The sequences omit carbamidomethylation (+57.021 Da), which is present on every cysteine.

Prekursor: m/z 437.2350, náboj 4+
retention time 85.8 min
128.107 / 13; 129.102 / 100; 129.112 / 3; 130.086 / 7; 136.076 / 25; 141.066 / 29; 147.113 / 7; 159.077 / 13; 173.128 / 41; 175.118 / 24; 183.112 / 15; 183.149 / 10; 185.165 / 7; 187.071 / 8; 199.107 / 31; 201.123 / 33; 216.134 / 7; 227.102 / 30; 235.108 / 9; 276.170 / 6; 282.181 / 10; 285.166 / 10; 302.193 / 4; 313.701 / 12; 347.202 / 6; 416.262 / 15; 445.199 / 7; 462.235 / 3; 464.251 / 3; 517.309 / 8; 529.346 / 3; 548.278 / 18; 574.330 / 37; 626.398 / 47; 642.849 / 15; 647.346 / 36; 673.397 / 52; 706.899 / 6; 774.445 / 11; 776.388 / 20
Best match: ADFKADQESKPILQR [99%]
Chemical formula: C76H124N22O25
Share of listed intensity explained: 22%
Bonds covered: 7 of 14
Neutral mass: 1744.911 Da
Order not fixed by the main ion series: A1-D2, A5-K10, L13-Q14
Labelled peaks:
imm. R 129.112
a2 159.077
y1 175.118
b2 187.071
y2-H2O 285.166
y5(2+) 313.701
y3 416.262
b4 462.235
y4 529.346
y5 626.398
y11(2+) 642.849
y12(2+) 706.899

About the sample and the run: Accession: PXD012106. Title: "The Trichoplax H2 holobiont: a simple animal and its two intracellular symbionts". The analysed material came from Trichoplax sp. H2. Experimental condition: material: whole animals. Peptides were generated by digestion with trypsin. The instrument in this experiment was Q Exactive; ions were fragmented by HCD.